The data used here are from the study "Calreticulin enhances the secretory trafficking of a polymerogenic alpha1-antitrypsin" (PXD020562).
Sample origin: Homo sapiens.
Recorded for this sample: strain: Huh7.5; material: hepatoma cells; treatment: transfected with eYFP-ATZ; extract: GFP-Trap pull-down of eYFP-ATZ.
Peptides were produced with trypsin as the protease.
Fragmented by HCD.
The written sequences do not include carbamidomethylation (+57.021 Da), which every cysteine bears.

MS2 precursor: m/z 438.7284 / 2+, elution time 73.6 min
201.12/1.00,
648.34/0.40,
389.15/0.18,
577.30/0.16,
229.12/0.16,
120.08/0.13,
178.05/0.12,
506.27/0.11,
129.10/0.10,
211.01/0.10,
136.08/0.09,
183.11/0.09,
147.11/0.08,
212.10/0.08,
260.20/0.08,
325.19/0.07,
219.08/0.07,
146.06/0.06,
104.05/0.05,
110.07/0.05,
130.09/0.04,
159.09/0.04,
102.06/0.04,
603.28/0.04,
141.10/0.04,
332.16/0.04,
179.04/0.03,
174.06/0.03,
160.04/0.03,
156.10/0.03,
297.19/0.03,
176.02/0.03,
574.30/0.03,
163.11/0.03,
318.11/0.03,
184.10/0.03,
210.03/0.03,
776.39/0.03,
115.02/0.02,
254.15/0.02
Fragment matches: y1 +K (147.11), y2 +L (260.20), y5 +CLD (648.34), b2 +LD (229.12), b3 +C (389.15), y1-18 (129.10), y1-17 (130.09), a2 (201.12)
Top hit: LDCLDLK
Match probability: 0.65
Alternative assignments: LDDICLK [0.05]; something else [0.30]
More than one sequence is compatible with the scan.